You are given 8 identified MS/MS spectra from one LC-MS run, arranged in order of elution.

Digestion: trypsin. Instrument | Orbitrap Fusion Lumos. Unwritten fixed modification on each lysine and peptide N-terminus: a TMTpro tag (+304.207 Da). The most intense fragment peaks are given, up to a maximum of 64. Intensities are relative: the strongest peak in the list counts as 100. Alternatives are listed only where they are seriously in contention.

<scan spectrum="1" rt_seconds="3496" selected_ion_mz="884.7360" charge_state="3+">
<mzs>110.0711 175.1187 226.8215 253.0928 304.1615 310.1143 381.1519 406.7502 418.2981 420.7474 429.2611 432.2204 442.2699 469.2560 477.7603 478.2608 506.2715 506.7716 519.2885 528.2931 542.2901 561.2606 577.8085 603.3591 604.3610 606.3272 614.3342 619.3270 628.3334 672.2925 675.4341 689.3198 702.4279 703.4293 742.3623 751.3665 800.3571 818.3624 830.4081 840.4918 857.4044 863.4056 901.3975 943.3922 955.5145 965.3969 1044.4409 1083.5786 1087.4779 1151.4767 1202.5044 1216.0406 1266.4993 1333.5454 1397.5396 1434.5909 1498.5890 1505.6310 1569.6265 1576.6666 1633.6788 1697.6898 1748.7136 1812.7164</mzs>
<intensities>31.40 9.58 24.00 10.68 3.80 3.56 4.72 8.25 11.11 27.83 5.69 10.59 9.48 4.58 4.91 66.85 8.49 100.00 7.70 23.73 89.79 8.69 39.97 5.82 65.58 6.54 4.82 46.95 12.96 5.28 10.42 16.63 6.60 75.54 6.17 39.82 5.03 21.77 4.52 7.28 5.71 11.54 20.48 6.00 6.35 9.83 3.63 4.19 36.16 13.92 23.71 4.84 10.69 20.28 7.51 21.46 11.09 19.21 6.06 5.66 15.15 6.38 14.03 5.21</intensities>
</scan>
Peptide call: IGEVHDGAATMDWM[+15.9949]EQEQER
Est. probability: 0.99
Precursor neutral mass: 2651.186 Da
Labelled peaks: 175.1187 -> y1; 304.1615 -> y2; 432.2204 -> y3; 561.2606 -> y4; 689.3198 -> y5; 818.3624 -> y6; 965.3969 -> y7; 1151.4767 -> y8; 1266.4993 -> y9; 1397.5396 -> y10; 1498.5890 -> y11; 1569.6265 -> y12; 1697.6898 -> y14; 1812.7164 -> y15; 418.2981 -> b1; 604.3610 -> b3; 703.4293 -> b4; 840.4918 -> b5; 420.7474 -> b5²⁺; 955.5145 -> b6; 478.2608 -> b6²⁺; 506.7716 -> b7²⁺; 1083.5786 -> b8; 542.2901 -> b8²⁺; 577.8085 -> b9²⁺; 628.3334 -> b10²⁺; 751.3665 -> b12²⁺; 672.2925 -> y5-NH3; 800.3571 -> y6-H2O; 901.3975 -> y7-CH4SO; 1087.4779 -> y8-CH4SO; 1202.5044 -> y9-CH4SO; 1333.5454 -> y10-CH4SO; 1434.5909 -> y11-CH4SO; 1505.6310 -> y12-CH4SO; 1576.6666 -> y13-CH4SO; 1633.6788 -> y14-CH4SO; 1748.7136 -> y15-CH4SO; 469.2560 -> b6-H2O²⁺; 619.3270 -> b10-H2O²⁺; 742.3623 -> b12-H2O²⁺; 675.4341 -> a4; 863.4056 -> parent-CH4SO³⁺; 253.0928 -> internal HD; 310.1143 -> internal HDG; 381.1519 -> internal HDGA; 110.0711 -> immonium H

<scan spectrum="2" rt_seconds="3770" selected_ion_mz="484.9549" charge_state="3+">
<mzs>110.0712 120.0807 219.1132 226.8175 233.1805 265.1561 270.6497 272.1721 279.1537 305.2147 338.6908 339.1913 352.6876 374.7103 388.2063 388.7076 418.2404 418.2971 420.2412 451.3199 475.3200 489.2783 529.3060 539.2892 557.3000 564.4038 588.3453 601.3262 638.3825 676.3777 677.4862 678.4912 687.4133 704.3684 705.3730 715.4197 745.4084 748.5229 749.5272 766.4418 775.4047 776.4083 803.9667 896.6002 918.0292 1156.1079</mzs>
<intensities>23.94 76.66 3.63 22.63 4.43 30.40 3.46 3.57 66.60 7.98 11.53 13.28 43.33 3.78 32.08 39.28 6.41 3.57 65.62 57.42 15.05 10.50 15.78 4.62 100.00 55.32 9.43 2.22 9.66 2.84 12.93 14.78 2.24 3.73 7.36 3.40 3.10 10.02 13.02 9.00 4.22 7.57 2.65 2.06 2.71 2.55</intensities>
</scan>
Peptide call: LGYQVVAVSGR
Est. probability: 0.90
Precursor neutral mass: 1451.843 Da
Labelled peaks: 418.2404 -> y4; 489.2783 -> y5; 588.3453 -> y6; 687.4133 -> y7; 418.2971 -> b1; 475.3200 -> b2; 638.3825 -> b3; 766.4418 -> b4; 305.2147 -> intact tag
Probably mixed in: DHFAILK [z=3] - 451.3199 -> y1; 557.3000 -> b2; 564.4038 -> y2; 677.4862 -> y3; 704.3684 -> b3; 748.5229 -> y4; 775.4047 -> b4

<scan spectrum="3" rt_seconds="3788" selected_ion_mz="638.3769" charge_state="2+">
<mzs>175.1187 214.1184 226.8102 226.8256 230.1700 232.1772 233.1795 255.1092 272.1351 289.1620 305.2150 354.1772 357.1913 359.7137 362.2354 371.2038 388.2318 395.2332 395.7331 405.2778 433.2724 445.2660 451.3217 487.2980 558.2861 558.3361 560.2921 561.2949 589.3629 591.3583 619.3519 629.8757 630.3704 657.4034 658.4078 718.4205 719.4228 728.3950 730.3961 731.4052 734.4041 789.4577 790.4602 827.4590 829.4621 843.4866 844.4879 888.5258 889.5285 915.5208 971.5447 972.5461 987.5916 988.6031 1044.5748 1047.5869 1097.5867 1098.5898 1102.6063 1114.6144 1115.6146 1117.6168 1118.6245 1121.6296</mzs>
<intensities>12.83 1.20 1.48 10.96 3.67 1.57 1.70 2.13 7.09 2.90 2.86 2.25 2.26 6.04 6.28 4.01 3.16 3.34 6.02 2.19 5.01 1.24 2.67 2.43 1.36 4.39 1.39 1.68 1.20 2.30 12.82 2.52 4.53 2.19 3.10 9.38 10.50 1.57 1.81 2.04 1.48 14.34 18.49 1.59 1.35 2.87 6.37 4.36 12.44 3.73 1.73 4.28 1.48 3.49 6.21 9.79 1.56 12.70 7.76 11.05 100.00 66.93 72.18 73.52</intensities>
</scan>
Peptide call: GAWVAVVNR
Est. probability: 0.99
Precursor neutral mass: 1274.739 Da
Labelled peaks: 175.1187 -> y1; 289.1620 -> y2; 388.2318 -> y3; 487.2980 -> y4; 558.3361 -> y5; 657.4034 -> y6; 843.4866 -> y7; 362.2354 -> b1; 433.2724 -> b2; 619.3519 -> b3; 718.4205 -> b4; 789.4577 -> b5; 888.5258 -> b6; 987.5916 -> b7; 272.1351 -> y2-NH3; 371.2038 -> y3-NH3; 405.2778 -> a2; 591.3583 -> a3; 305.2150 -> intact tag

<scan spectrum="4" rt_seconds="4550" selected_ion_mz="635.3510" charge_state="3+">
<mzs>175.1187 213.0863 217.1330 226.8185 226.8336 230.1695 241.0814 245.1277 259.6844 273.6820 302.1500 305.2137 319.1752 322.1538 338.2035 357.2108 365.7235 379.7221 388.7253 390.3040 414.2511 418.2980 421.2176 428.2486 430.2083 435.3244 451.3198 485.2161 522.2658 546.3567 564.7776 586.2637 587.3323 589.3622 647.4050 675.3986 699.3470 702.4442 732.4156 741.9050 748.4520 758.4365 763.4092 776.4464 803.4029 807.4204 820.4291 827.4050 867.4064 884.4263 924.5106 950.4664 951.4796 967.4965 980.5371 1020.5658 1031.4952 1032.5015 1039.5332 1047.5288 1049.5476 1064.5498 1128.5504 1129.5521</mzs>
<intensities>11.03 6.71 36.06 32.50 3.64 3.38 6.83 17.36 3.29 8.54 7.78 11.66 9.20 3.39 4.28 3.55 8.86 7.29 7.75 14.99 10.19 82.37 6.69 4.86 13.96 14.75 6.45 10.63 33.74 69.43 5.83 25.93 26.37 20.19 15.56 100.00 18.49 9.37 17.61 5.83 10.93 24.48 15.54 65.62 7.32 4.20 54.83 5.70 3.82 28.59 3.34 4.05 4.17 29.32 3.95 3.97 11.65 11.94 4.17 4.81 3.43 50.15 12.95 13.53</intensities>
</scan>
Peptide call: VANIYDSLHPAMLR
Est. probability: 0.90
Precursor neutral mass: 1903.031 Da
Labelled peaks: 175.1187 -> y1; 587.3323 -> y5; 924.5106 -> y8; 1039.5332 -> y9; 589.3622 -> b3; 702.4442 -> b4; 980.5371 -> b6; 1049.5476 -> b7-H2O; 305.2137 -> intact tag
Probably mixed in: LQETPFGQLTYM[+15.9949]R [z=3] - 322.1538 -> y2; 485.2161 -> y3; 546.3567 -> b2; 586.2637 -> y4; 675.3986 -> b3; 699.3470 -> y5; 776.4464 -> b4; 827.4050 -> y6; 884.4263 -> y7; 1020.5658 -> b6; 1031.4952 -> y8; 1128.5504 -> y9

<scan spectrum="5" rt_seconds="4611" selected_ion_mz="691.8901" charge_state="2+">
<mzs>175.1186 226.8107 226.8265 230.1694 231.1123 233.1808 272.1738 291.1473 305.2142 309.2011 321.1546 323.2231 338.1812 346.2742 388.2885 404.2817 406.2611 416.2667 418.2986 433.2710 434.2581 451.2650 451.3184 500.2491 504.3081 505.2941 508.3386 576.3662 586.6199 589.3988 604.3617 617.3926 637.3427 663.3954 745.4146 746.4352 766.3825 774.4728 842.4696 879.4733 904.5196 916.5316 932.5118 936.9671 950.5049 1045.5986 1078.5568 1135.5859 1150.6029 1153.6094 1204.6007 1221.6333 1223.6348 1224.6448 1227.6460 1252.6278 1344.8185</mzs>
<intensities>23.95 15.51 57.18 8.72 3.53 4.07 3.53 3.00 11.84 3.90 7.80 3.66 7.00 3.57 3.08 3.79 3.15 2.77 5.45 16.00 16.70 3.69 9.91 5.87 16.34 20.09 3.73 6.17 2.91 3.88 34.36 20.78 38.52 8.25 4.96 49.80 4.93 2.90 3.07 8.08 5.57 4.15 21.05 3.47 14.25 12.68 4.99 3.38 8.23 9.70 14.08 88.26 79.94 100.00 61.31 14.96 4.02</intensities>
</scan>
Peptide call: QALEWIYR
Est. probability: 0.99
Precursor neutral mass: 1381.766 Da
Labelled peaks: 175.1186 -> y1; 338.1812 -> y2; 451.2650 -> y3; 637.3427 -> y4; 766.3825 -> y5; 879.4733 -> y6; 950.5049 -> y7; 433.2710 -> b1; 504.3081 -> b2; 617.3926 -> b3; 746.4352 -> b4; 932.5118 -> b5; 1045.5986 -> b6; 321.1546 -> y2-NH3; 589.3988 -> a3; 904.5196 -> a5; 500.2491 -> internal ALEW; 305.2142 -> intact tag

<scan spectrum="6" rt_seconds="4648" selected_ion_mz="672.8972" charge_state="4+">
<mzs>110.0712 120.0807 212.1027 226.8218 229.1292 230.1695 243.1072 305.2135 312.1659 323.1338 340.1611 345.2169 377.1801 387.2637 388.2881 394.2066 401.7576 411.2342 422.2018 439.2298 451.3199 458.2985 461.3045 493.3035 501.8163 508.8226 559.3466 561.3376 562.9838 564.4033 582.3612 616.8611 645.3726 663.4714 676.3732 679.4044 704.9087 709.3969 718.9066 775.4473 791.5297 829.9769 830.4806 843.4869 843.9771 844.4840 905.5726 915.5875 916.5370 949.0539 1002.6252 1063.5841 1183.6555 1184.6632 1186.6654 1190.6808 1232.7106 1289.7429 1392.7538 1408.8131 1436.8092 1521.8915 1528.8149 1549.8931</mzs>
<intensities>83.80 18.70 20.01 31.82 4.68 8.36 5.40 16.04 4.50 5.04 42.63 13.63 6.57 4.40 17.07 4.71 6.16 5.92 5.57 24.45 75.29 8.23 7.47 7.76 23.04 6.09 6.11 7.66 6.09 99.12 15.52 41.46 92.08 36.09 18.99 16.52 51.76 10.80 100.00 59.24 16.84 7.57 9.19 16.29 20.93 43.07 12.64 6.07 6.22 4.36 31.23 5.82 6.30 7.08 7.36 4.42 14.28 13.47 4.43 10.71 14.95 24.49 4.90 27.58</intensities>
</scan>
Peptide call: RVELITTDGFLHPNQVLK
Est. probability: 0.99
Precursor neutral mass: 2687.560 Da
Labelled peaks: 451.3199 -> y1; 564.4033 -> y2; 663.4714 -> y3; 791.5297 -> y4; 905.5726 -> y5; 1002.6252 -> y6; 501.8163 -> y6²⁺; 345.2169 -> b3²⁺; 401.7576 -> b4²⁺; 915.5875 -> b5; 458.2985 -> b5²⁺; 508.8226 -> b6²⁺; 559.3466 -> b7²⁺; 1232.7106 -> b8; 616.8611 -> b8²⁺; 1289.7429 -> b9; 645.3726 -> b9²⁺; 1436.8092 -> b10; 718.9066 -> b10²⁺; 1549.8931 -> b11; 775.4473 -> b11²⁺; 843.9771 -> b12²⁺; 562.9838 -> b12³⁺; 493.3035 -> y6-NH3²⁺; 1408.8131 -> a10; 1521.8915 -> a11; 212.1027 -> internal PN; 243.1072 -> internal NQ; 340.1611 -> internal PNQ; 439.2298 -> internal PNQV; 110.0712 -> immonium H; 120.0807 -> immonium F; 305.2135 -> intact tag

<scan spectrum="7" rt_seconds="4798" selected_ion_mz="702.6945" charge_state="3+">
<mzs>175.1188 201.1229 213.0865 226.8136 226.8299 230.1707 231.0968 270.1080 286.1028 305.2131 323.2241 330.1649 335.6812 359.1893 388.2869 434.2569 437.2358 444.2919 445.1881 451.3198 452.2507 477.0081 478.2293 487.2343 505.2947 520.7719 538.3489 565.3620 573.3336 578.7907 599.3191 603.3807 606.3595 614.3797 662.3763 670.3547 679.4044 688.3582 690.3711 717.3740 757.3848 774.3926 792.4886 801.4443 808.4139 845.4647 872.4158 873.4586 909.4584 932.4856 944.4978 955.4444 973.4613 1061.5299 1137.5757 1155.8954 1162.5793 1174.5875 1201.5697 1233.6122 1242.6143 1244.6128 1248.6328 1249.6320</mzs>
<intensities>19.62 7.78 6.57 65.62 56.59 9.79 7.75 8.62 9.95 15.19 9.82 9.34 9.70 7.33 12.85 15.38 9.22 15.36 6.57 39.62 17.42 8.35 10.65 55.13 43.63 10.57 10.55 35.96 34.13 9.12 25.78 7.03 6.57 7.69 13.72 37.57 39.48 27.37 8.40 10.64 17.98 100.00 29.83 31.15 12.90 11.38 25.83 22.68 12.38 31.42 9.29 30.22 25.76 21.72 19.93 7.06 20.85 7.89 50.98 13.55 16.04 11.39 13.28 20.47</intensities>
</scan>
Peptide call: EAPDGVATEMLDEGLVR
Est. probability: 0.99
Precursor neutral mass: 2105.062 Da
Labelled peaks: 175.1188 -> y1; 444.2919 -> y4; 573.3336 -> y5; 688.3582 -> y6; 801.4443 -> y7; 932.4856 -> y8; 1061.5299 -> y9; 1162.5793 -> y10; 1233.6122 -> y11; 434.2569 -> b1; 505.2947 -> b2; 717.3740 -> b4; 774.3926 -> b5; 873.4586 -> b6; 944.4978 -> b7; 1174.5875 -> b9; 670.3547 -> y6-H2O; 335.6812 -> y6-H2O²⁺; 845.4647 -> a6; 270.1080 -> internal PDG; 305.2131 -> intact tag
Probably mixed in: M[+15.9949]FASDTIDILNNK [z=3] - 451.3198 -> y1; 565.3620 -> y2; 599.3191 -> b2; 679.4044 -> y3; 757.3848 -> b4; 792.4886 -> y4; 872.4158 -> b5; 973.4613 -> b6; 1201.5697 -> b8

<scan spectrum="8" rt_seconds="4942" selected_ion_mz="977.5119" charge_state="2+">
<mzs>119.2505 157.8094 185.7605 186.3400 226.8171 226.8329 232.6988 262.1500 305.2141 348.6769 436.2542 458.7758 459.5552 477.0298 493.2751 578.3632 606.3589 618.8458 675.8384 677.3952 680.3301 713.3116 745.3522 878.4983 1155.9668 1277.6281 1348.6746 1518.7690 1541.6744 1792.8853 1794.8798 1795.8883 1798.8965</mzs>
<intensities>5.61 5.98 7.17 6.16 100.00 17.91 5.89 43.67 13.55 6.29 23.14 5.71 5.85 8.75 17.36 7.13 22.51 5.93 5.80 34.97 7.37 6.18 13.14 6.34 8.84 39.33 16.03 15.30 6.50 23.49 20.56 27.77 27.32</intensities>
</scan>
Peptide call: MGIAPQQMLFVGDSR
Est. probability: 0.90
Precursor neutral mass: 1953.009 Da
Labelled peaks: 262.1500 -> y2; 680.3301 -> y6; 1277.6281 -> y11; 1348.6746 -> y12; 1518.7690 -> y14; 436.2542 -> b1; 493.2751 -> b2; 606.3589 -> b3; 677.3952 -> b4; 578.3632 -> a3; 305.2141 -> intact tag